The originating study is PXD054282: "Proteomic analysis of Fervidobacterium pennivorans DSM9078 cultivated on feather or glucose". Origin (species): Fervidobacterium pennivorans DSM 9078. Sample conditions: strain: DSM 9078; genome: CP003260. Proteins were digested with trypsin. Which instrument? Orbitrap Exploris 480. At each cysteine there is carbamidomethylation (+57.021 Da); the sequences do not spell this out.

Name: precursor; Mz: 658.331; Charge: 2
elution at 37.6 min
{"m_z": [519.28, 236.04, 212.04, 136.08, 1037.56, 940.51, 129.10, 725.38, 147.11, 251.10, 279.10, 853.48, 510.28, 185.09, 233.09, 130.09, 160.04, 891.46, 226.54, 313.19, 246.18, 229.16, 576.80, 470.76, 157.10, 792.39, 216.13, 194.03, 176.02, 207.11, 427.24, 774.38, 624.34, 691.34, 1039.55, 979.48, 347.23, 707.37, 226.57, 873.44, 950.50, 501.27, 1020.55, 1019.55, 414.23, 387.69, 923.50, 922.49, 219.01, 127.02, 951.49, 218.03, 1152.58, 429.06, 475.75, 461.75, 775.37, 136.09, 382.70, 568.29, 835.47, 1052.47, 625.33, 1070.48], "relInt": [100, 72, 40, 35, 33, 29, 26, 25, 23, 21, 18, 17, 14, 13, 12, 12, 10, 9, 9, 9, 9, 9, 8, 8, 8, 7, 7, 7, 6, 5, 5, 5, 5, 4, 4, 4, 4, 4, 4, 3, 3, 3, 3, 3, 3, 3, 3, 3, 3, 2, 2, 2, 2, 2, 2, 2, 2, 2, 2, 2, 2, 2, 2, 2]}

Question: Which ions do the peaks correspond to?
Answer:
y1: 147.11
y2: 246.18
y3: 347.23
y5: 624.34
y6: 725.38
y7: 853.48
y7++: 427.24
y8: 940.51
y8++: 470.76
y9: 1037.56
y9++: 519.28
y10: 1152.58
y10++: 576.80
b2: 279.10
b9: 1070.48
y1-H2O: 129.10
y1-NH3: 130.09
y2-NH3: 229.16
y6-H2O: 707.37
y7-H2O: 835.47
y8-H2O: 922.49
y8-H2O++: 461.75
y9-H2O: 1019.55
y9-H2O++: 510.28
y10-NH3++: 568.29
b9-H2O: 1052.47
a2: 251.10
PS-CO internal: 157.10
PS internal: 185.09
SK internal: 216.13
PSK internal: 313.19
PSKT internal: 414.23
PSKTNY internal: 691.34
immonium Y: 136.08
y8-H2O isotope: 923.50
y9-H2O isotope: 1020.55

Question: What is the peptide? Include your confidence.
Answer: YDPSKTNYTVK (very strong, 99%)

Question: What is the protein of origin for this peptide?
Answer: Lipoprotein (Ferpe_0451, H9UAP8), residues 103 to 113.